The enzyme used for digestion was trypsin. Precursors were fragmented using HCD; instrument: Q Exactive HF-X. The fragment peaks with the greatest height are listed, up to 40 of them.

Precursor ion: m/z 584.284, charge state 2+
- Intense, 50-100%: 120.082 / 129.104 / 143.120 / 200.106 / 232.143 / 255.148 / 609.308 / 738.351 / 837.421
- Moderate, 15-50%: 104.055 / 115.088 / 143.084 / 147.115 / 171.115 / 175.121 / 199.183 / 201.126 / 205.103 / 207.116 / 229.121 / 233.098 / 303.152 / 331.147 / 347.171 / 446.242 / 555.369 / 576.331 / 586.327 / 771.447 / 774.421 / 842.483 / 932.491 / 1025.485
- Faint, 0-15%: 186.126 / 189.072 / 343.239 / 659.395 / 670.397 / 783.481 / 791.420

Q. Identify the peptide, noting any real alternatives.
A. AAGMVEYVDGR - high, 99%

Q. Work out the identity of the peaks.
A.
y1	175.121
y2	232.143
y3	347.171
y4	446.242
y5	609.308
y6	738.351
y7	837.421
y9	1025.485
b2	143.084
b3	200.106
b4	331.147
a2	115.088
a4	303.152
GM internal	189.072
VE-CO internal	201.126
VE internal	229.121
M immonium	104.055

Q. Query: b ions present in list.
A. b2, b3 and b4.

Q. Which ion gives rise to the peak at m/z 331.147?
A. Assignment for m/z 331.147: b4, i.e. the first 4 residues (AAGM), charge 1+.

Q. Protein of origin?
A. DNA-directed RNA polymerase subunit beta (rpoB, A0AB35G0Y6, Leuconostoc gelidum), residues 684 to 694; number of other genes with the same peptide: 1.

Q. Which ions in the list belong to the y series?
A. y1, y2, y3, y4, y5, y6, y7 and y9.